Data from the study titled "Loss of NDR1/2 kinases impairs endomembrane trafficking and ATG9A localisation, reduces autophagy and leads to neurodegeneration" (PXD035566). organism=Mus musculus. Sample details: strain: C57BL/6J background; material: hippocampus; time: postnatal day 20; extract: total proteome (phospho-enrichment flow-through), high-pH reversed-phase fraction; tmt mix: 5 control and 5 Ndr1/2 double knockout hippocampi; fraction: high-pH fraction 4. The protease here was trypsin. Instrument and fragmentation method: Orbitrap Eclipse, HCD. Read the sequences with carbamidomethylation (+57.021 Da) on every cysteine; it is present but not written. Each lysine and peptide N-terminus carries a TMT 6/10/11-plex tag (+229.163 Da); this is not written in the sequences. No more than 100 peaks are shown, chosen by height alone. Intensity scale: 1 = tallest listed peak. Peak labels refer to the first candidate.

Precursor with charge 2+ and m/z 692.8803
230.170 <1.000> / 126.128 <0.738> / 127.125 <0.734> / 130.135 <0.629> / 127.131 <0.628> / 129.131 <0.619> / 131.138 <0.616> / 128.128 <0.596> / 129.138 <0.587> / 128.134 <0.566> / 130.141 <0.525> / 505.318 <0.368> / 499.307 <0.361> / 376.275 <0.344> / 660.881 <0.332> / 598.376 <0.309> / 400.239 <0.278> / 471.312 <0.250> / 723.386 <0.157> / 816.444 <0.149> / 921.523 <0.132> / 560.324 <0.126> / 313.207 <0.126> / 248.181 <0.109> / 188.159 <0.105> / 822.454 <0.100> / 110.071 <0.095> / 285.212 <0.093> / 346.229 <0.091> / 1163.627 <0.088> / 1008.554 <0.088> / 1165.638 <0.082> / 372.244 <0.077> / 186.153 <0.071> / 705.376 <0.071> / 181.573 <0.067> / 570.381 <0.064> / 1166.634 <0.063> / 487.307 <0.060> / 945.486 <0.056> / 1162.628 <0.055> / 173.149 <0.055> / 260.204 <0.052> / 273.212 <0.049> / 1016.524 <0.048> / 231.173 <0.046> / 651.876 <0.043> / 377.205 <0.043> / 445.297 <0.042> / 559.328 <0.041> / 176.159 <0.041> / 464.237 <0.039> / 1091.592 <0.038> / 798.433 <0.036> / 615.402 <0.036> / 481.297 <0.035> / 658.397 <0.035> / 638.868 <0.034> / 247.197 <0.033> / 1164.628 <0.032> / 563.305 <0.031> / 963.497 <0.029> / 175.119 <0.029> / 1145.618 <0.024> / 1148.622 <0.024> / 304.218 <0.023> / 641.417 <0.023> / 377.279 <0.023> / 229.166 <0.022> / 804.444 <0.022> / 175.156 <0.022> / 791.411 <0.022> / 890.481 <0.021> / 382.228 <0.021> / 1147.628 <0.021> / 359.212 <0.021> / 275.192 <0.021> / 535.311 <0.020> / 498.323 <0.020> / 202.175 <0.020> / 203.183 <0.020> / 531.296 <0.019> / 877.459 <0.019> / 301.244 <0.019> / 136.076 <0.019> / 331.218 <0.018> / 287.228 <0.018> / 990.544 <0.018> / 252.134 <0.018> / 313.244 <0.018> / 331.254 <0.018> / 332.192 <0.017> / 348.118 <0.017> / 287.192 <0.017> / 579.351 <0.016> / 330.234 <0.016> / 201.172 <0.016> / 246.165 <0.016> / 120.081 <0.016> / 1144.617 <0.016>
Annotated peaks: 376.275 [y1 +K] | 505.318 [y2 +E] | 723.386 [y3 +W[Dioxidation]] | 822.454 [y4 +V] | 921.523 [y5 +V] | 1008.554 [y6 +S] | 377.205 [b1 +M[Oxidation]] | 464.237 [b2 +S] | 563.305 [b3 +V] | 487.307 [y2-H2O] | 705.376 [y3-H2O] | 804.444 [y4-H2O] | 990.544 [y6-H2O] | 400.239 [b2-CH4SO] | 499.307 [b3-CH4SO] | 598.376 [b4-CH4SO] | 816.444 [b5-CH4SO] | 945.486 [b6-CH4SO] | 535.311 [a3] | 660.881 [prec-CH4SO²⁺] | 230.170 [tag ion] | 126.128 [reporter ion] | 127.125 [reporter ion] | 127.131 [reporter ion] | 128.128 [reporter ion] | 128.134 [reporter ion] | 129.131 [reporter ion] | 129.138 [reporter ion] | 130.135 [reporter ion] | 130.141 [reporter ion] | 131.138 [reporter ion] | 231.173 [tag ion M+1] | 377.279 [y1 M+1]
Possible identities:
1. M[Oxidation]SVVW[Dioxidation]EK [0.90]
PTMs: oxidation on M1 and dioxidation on W5
Precursor mass error: -1.0 ppm
Explained intensity: 78%
Cleavages seen: 6 of 6
Protein match: Dihydropyrimidinase-related protein 4 (Dpysl4, O35098)
Organism: Mus musculus
Precursor neutral mass: 1383.746 Da
Order taken from the database: none